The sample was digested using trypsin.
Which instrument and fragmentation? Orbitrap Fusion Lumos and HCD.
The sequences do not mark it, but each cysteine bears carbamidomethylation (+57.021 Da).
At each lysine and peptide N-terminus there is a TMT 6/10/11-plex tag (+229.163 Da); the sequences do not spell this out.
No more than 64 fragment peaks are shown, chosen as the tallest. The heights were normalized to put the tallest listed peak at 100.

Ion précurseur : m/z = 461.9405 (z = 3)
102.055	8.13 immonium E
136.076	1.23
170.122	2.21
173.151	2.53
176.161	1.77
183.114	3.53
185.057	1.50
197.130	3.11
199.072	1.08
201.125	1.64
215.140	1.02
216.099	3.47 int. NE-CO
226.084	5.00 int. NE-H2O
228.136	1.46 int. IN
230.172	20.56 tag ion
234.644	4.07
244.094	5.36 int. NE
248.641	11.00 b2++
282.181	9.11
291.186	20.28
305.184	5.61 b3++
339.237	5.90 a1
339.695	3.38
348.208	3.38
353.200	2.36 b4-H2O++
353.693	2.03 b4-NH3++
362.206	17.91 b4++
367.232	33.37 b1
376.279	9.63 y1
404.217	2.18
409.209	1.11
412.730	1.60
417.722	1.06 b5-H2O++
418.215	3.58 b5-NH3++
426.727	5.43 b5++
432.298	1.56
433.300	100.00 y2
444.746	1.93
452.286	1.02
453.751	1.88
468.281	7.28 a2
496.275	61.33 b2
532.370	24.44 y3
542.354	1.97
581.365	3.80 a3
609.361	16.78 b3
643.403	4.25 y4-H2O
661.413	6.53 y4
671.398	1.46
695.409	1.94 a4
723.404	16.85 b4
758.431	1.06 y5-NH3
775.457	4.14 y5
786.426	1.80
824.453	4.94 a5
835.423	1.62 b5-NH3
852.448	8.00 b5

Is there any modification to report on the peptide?
Modifications to report: none.

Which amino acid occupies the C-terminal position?
Lysine, written K.

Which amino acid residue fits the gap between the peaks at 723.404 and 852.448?
The spacing comes out at 129.044. That corresponds to glutamate (E), residue mass 129.043.

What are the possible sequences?
HEINEVGK
Reliability: confident

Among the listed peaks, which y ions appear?
y1, y2, y3, y4 and y5.

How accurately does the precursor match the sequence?
We calculate m/z 461.9381, so the error is +5.3 ppm.